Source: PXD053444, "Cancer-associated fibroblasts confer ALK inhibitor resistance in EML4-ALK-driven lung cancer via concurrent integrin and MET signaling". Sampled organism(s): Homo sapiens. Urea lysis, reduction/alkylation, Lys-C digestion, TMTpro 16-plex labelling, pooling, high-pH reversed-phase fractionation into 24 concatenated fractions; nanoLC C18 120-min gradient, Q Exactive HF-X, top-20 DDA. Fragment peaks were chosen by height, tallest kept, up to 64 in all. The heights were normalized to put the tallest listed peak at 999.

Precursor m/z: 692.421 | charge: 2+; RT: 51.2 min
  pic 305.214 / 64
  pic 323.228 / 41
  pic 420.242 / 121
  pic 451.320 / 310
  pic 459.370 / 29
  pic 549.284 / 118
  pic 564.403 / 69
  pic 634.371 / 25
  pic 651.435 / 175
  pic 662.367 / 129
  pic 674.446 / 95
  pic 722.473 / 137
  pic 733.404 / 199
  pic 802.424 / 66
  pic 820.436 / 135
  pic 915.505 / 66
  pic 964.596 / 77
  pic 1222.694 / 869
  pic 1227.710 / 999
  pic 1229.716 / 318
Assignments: 451.320 (y1) | 733.404 (b4) | 651.435 (y3) | 722.473 (y4) | 820.436 (b5) | 662.367 (b3) | 420.242 (b1) | 549.284 (b2) | 964.596 (y6) | 564.403 (y2) | 802.424 (b5-18) | 915.505 (b6-18) | 305.214 (tag ion) | 634.371 (a3)
Potential peptides:
#1 (tmtpro)-DELASLK(tmtpro), near certain
Molecular formula: C49[13C]14H108N10[15N]4O19 | Theoretical neutral mass: 1382.8266 Da | Share of listed intensity explained: 42% | Bonds covered: 6 of 6 | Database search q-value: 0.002 | Protein: Liprin-beta-1 (PPFIBP1, Q86W92) | Residues: 264-270 | Species: Homo sapiens | Measured neutral mass: 1382.827 Da | Residues whose order the peaks leave open: none